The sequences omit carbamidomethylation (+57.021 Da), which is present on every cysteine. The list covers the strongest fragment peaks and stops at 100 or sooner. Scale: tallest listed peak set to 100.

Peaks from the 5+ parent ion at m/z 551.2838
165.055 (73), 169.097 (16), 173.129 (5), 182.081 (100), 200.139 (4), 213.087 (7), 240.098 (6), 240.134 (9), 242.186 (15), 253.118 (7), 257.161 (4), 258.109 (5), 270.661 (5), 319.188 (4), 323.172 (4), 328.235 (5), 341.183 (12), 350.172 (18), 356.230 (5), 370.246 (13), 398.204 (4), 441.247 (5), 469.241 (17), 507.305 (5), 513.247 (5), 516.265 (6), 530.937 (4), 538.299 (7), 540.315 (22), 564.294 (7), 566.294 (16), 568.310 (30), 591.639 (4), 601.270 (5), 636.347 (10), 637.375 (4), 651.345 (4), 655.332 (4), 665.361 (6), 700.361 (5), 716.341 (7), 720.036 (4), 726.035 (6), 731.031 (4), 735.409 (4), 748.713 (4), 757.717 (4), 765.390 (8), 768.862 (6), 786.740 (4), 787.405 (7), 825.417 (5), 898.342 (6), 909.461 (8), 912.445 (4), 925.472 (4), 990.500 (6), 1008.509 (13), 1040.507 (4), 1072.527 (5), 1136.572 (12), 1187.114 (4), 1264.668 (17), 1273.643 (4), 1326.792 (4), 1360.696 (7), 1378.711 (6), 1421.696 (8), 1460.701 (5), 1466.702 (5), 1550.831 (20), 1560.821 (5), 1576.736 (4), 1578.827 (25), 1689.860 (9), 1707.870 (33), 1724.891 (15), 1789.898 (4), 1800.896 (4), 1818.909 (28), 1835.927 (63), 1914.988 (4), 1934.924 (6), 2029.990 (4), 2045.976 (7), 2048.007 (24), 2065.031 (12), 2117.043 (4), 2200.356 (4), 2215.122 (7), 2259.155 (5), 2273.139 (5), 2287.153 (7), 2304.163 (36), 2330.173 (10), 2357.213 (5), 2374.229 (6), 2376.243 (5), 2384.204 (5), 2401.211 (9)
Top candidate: LKQHEEKDQKNTVEQPDKGAVPAY
Chance of being right: 0.99
Molecular formula: C119H190N34O41 | Precursor error: -0.1 ppm | Matched intensity: 60% | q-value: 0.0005 | Protein's organism: Caenorhabditis elegans | Observed mass: 2751.383 Da | Order taken from the database: L1-K2, K7-D8, P16-D17, G19-A20
Peaks accounted for:
int. PA 169.097
y1 182.081
int. PD 213.087
int. EQ-H2O 240.098
b2 242.186
y2 253.118
int. KQ 257.161
int. EQ 258.109
int. PDK 341.183
y3 350.172
int. KGAV 356.230
b3 370.246
int. PDKG 398.204
int. QPDK 469.241
b4 507.305
int. PDKGAV 568.310
b5 636.347
b18+++ 726.035
b6 765.390
b15-H2O++ 909.461
b8-H2O 990.500
b8 1008.509
b9 1136.572
b10 1264.668
y12 1273.643
b11-H2O 1360.696
b11 1378.711
a13 1550.831
b13-H2O 1560.821
b13 1578.827
b14-H2O 1689.860
b14 1707.870
b15-NH3 1818.909
b15 1835.927
b17-H2O 2029.990
b17 2048.007
y19 2117.043
b19-H2O 2215.122
b20-NH3 2287.153
b20 2304.163

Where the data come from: organism=Caenorhabditis elegans. Sample details: strain: syp-4::ha(ie29); gfp::cosa-1(meIs8); genotype: HA-tagged SYP-4, GFP-tagged COSA-1; material: meiotic nuclei from germline; time: young adult (48 hours after L1); medium: peptone-enriched nematode growth medium with E. coli OP50; treatment: bait: anti-HA antibody (SYP-4::HA); extract: anti-HA immunoprecipitation, in-gel digestion. Digestion of the proteins employed chymotrypsin.